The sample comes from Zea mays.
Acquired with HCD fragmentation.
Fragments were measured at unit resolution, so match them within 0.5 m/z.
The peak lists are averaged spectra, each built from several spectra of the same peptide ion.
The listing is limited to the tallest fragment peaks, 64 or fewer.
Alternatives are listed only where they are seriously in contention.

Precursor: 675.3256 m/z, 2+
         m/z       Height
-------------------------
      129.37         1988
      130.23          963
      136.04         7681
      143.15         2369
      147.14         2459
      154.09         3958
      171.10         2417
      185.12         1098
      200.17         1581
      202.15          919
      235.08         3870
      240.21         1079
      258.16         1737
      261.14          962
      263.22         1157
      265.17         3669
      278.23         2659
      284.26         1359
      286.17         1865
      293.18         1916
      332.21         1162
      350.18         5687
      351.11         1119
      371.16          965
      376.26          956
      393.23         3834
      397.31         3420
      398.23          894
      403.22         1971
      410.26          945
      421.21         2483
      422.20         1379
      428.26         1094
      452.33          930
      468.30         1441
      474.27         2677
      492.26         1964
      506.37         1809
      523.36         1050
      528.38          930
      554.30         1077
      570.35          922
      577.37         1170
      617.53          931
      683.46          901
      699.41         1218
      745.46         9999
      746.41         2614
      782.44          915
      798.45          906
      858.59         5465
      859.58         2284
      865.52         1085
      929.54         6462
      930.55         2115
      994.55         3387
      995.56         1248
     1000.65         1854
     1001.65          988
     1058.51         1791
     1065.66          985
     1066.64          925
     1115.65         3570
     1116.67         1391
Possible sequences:
  SM[Oxidation]DAAIAPAIDMK (0.99)
Modified residues: oxidation on M2
Monoisotopic mass: 1348.6367 Da
Intensity explained: 52%
Backbone bonds with an ion: 10 of 12
Assigned peaks: 147.14 = y1, 235.08 = b2, 261.14 = y2-17, 278.23 = y2, 332.21 = b3-18, 350.18 = b3, 351.11 = b3 13C, 376.26 = y3-17, 393.23 = y3, 403.22 = b4-18, 421.21 = b4, 474.27 = b5-18, 492.26 = b5, 506.37 = y4, 577.37 = y5, 745.46 = y7, 746.41 = y7 13C, 858.59 = y8, 859.58 = y8 13C, 929.54 = y9, 930.55 = y9 13C, 1000.65 = y10, 1001.65 = y10 13C, 1115.65 = y11, 1116.67 = y11 13C